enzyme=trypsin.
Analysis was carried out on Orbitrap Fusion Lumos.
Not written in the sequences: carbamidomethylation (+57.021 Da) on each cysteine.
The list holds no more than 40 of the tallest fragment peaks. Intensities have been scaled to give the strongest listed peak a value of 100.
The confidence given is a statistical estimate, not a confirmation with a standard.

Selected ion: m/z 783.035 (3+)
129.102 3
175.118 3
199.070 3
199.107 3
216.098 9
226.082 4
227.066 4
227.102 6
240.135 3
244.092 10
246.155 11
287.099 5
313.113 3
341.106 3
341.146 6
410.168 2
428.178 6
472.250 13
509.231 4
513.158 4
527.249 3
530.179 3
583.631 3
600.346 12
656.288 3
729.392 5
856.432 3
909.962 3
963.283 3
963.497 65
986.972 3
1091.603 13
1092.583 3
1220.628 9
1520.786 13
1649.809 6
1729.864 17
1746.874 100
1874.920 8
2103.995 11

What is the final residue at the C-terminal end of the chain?
Arginine (R)

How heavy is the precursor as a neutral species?
From (m/z − 1.00728) × 3 we get 2346.083 Da.

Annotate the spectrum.
175.118 (y1 +R); 246.155 (y2 +A); 472.250 (y4 +PE); 600.346 (y5 +K); 729.392 (y6 +E); 963.497 (y8 +PH); 1091.603 (y9 +K); 1220.628 (y10 +E); 1520.786 (y13 +NSV); 1649.809 (y14 +E); 1746.874 (y15 +P); 1874.920 (y17 +GA); 2103.995 (y19 +DN); 244.092 (b2 +NE); 530.179 (b5 +DNG); 986.972 (b18++); 1729.864 (y15-NH3); 226.082 (b2-H2O); 227.066 (b2-NH3); 341.106 (b3-H2O); 513.158 (b5-NH3); 216.098 (a2); 199.107 (internal PE-CO); 227.102 (internal PE); 287.099 (internal DNG); 341.146 (internal PEN); 428.178 (internal PENS); 656.288 (internal PENSVE)

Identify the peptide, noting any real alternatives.
NEDNGAPENSVEKPHEKPEAR (very high)

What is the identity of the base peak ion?
At m/z 1746.874 the ion is y15, which denotes the last 15 residues (PENSVEKPHEKPEAR), charge 1+.

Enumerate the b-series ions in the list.
b2, b5 and b18.